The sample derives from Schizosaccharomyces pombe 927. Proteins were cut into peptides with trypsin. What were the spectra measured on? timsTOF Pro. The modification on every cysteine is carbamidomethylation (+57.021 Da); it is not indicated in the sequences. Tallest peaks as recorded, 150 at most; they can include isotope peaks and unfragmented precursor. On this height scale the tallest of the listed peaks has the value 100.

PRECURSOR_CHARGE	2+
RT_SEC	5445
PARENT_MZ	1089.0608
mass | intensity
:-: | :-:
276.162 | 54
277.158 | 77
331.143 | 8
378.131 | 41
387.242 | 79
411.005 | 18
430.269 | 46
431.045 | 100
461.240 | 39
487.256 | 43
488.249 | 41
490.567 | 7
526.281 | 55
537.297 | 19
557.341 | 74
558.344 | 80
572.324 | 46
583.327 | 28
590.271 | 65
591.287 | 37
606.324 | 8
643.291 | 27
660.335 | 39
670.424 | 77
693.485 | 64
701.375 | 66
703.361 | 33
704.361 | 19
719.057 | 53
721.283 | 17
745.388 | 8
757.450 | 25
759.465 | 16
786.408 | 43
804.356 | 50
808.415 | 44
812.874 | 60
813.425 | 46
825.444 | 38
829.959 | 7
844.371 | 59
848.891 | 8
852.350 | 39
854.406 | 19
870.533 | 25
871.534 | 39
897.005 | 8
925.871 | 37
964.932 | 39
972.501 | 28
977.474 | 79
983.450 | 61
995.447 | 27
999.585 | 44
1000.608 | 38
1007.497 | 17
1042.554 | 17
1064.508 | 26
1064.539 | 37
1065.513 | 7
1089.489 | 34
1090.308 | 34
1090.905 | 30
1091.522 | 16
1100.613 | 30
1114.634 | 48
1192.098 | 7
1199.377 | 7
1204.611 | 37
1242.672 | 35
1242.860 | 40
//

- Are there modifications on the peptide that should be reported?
  Yes, namely oxidation on M4.

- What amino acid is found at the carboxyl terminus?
  Arginine, R.

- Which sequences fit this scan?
  IVTM[Oxidation]EITMENELSLPALTR
P(correct): 95%
Other contenders: IVTMEITM[Oxidation]ENELSLPALTR, 5%
Too few site-determining ions to place the modification firmly.

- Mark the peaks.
  - 670.424: y6
- 557.341: y5
- 276.162: y2
- 999.585: y9
- 786.408: b7-H2O
- 461.240: b4
- 1242.672: y11
- 703.361: b6
- 1064.508: b9
- 757.450: y7
- 870.533: y8
- 704.361: b6 13C
- 1065.513: b9 13C